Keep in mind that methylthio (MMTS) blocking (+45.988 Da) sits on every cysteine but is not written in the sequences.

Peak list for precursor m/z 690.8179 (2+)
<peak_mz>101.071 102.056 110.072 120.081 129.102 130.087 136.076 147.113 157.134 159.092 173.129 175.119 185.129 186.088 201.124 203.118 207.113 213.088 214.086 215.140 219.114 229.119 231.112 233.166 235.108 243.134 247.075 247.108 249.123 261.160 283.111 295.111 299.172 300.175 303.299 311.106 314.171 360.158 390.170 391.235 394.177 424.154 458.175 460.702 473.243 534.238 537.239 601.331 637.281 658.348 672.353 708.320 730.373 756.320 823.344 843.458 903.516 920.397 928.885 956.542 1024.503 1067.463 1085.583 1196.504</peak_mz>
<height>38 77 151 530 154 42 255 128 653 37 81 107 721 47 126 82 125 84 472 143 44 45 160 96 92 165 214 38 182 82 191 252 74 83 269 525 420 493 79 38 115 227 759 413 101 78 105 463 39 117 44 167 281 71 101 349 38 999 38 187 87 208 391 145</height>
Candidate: AIEFPDANCAGVK [0.99]
Modified residues: only the fixed ones
Theoretical neutral mass: 1379.6214 Da
Precursor error: -0.1 ppm
Intensity explained: 41%
Bonds covered: 7 of 12
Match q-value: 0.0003
Neutral mass: 1379.621 Da
Specificity: one end was not made by the enzyme
Fragment annotation:
mz,ion
920.397,y_9
185.129,b_2
157.134,a_2
120.081,imm(F)
360.158,internal-FPD
314.171,b_3
460.702,y_9^2+
1067.463,y_10
708.320,y_7
129.102,y_1-H2O
1196.504,y_11
147.113,y_1
823.344,y_8
534.238,y_10^2+
102.056,imm(E)
130.087,y_1-NH3
637.281,y_6

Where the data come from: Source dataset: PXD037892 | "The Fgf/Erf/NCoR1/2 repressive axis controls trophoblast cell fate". The sample under study is from Mus musculus. Sample details: strain: TSGFP trophoblast stem cell line; material: trophoblast stem cells; genotype: Tbl1x-3xFlag overexpression; treatment: PD0325901; dose: 3 µM; extract: anti-FLAG co-immunoprecipitation of nuclear extract, on-bead digest; method: Q Exactive HF. Protease: trypsin. The experiment used HCD for fragmentation.